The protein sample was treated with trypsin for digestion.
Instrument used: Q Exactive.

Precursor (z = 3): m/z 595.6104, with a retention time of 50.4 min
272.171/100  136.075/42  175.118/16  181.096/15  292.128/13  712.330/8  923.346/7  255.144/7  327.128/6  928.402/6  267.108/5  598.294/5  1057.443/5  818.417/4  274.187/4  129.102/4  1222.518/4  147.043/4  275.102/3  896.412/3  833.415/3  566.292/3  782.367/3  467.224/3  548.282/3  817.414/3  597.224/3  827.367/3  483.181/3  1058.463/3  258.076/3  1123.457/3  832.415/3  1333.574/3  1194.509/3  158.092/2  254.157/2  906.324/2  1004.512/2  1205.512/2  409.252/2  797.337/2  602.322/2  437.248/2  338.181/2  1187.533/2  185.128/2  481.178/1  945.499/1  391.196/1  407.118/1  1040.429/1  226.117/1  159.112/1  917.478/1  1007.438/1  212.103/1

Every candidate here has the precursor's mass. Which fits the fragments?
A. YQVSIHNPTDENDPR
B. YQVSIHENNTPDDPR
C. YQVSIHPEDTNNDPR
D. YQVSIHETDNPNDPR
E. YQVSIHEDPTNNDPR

D; YQVSIHETDNPNDPR.

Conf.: almost certain, 99%
Identified fragments: 136.075 = immonium Y; 158.092 = y1-17; 175.118 = y1; 212.103 = internal NP; 255.144 = y2-17; 267.108 = internal HE; 272.171 = y2; 275.102 = b2-17; 292.128 = b2; 327.128 = internal DNP; 338.181 = internal SIH; 391.196 = b3; 437.248 = internal VSIH; 467.224 = internal SIHE; 483.181 = internal HETD; 598.294 = y5; 712.330 = y6; 797.337 = b14-17^2; 827.367 = y7; 928.402 = y8; 1040.429 = y9-17; 1057.443 = y9; 1187.533 = b10; 1194.509 = y10